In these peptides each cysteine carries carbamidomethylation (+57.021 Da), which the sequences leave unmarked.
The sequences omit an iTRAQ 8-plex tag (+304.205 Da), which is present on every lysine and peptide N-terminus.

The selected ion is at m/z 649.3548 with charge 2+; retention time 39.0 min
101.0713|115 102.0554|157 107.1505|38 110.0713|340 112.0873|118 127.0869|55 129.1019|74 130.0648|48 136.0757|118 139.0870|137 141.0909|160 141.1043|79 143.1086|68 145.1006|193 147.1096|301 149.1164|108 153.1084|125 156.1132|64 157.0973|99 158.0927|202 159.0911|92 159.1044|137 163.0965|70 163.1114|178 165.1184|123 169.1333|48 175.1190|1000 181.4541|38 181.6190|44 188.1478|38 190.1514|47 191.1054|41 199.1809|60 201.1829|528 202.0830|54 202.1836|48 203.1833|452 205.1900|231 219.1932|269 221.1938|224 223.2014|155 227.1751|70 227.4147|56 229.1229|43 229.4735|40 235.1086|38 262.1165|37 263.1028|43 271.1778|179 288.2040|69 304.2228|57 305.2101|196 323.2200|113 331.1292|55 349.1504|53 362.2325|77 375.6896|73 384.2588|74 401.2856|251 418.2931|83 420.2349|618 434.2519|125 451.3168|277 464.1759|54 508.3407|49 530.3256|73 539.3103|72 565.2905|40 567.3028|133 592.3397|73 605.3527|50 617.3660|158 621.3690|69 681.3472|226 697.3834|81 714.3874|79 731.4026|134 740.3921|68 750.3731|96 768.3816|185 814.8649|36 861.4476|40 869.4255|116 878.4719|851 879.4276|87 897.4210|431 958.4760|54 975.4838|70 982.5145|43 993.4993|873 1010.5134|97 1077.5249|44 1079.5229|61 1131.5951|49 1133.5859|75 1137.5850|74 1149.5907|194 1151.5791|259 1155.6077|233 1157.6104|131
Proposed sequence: DFNSELLR
Estimated probability: 99%
PTMs: only the fixed ones
Molecular formula: C50[13C]7H92N15[15N]O18
Calculated mass: 1296.6981 Da
Precursor mass error: -2.3 ppm
From protein: Mediator of RNA polymerase II transcription subunit 17 (MED17, A0A8C2R984)
Protein's organism: Capra hircus
Measured neutral mass: 1296.695 Da
Order not shown by the fragments: none
Peak assignments: {"102.0554": "immonium E", "112.0873": "immonium R-NH3", "158.0927": "y1-NH3", "175.1190": "y1", "199.1809": "internal LL-CO", "202.0830": "internal NS", "227.1751": "internal LL", "262.1165": "internal FN", "271.1778": "y2-NH3", "288.2040": "y2", "305.2101": "intact tag", "349.1504": "internal FNS", "384.2588": "y3-NH3", "401.2856": "y3", "420.2349": "b1", "530.3256": "y4", "539.3103": "a2", "567.3028": "b2", "617.3660": "y5", "681.3472": "b3", "714.3874": "y6-NH3", "731.4026": "y6", "750.3731": "b4-H2O", "768.3816": "b4", "861.4476": "y7-NH3", "869.4255": "a5", "878.4719": "y7", "879.4276": "b5-H2O", "897.4210": "b5", "982.5145": "a6", "993.4993": "b6-NH3", "1010.5134": "b6"}

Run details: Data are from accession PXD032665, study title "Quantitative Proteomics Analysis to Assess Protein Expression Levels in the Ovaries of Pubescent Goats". Biological source: Capra hircus. Recorded for this sample: strain: Anhui white goat; material: ovary; itraq mix: prepubertal and pubertal ovaries. The proteins underwent trypsin digestion. Measured on Q Exactive HF.